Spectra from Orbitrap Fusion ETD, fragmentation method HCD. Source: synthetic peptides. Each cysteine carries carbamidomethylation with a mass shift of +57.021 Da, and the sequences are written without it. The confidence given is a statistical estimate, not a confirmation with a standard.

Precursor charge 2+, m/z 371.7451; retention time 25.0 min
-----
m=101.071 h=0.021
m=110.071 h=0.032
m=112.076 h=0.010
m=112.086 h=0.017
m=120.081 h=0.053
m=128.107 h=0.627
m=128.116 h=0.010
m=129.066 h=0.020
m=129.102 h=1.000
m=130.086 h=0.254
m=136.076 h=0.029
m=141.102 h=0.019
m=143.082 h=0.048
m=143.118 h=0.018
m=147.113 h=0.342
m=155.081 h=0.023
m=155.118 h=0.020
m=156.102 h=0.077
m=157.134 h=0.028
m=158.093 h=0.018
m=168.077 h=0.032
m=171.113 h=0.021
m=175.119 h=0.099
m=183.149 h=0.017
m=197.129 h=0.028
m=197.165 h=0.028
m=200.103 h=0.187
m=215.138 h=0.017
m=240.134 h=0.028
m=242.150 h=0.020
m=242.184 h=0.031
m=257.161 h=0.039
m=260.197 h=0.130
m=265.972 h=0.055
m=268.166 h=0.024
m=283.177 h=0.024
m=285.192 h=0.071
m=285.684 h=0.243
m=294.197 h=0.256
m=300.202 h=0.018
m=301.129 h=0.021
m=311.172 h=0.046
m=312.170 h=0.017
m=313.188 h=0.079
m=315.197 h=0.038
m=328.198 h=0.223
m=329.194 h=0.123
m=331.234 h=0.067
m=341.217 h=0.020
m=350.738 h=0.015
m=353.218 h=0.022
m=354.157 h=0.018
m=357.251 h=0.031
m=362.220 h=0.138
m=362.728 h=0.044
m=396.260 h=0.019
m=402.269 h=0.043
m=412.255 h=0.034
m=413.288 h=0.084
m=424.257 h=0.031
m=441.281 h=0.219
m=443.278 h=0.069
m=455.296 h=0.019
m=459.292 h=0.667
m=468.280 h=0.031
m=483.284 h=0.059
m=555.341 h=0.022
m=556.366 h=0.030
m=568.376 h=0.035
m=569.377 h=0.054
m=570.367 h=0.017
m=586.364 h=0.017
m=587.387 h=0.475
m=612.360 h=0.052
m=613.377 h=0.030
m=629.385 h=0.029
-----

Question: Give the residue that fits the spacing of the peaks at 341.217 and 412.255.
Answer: Gap of 71.038 observed, consistent with residue mass 71.037 for alanine (A).

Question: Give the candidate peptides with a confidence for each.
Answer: (+42.01)-IKGAALK
Match confidence: 0.90
Close rivals: -

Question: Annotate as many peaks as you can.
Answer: 101.071 = int(GA-CO), 128.107 = a1, 129.066 = int(GA), 129.102 = y1-H2O, 130.086 = y1-NH3, 143.082 = int(AA), 147.113 = y1, 156.102 = b1, 200.103 = int(GAA), 242.150 = b5²⁺, 242.184 = y2-H2O, 257.161 = int(KGA), 260.197 = y2, 285.684 = y6-NH3²⁺, 294.197 = y6²⁺, 313.188 = int(GAAL), 328.198 = int(KGAA), 331.234 = y3, 341.217 = b3, 402.269 = y4, 412.255 = b4, 459.292 = y5, 570.367 = y6-NH3, 587.387 = y6